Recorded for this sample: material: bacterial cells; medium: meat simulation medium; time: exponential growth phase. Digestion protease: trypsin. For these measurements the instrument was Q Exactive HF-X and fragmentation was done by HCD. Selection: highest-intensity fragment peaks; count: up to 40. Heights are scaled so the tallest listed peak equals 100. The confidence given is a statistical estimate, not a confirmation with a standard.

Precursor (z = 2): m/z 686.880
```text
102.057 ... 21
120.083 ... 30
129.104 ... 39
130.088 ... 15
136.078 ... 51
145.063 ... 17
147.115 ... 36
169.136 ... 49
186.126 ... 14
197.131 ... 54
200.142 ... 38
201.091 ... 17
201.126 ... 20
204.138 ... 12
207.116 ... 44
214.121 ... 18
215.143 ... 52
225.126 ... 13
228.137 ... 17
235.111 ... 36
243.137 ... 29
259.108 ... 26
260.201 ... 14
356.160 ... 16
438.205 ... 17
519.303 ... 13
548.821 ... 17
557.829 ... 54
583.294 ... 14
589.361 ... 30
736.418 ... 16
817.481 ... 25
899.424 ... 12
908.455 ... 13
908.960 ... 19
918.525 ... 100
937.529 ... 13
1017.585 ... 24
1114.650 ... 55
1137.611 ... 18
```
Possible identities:
- SGNPVTEVSEIIK (prob. 99%)
Calculated mass: 1371.7246 Da
Matched intensity: 45%
Measured neutral mass: 1371.745 Da
Order not shown by the fragments: S1-G2, E7-V8, S9-I11
What each peak is:
102.057 immonium E
129.104 y1-H2O
130.088 y1-NH3
145.063 b2
147.115 y1
259.108 b3
260.201 y2
356.160 b4
438.205 b5-NH3
548.821 y10-H2O^2+
557.829 y10^2+
589.361 y5
817.481 y7
918.525 y8
1017.585 y9
1114.650 y10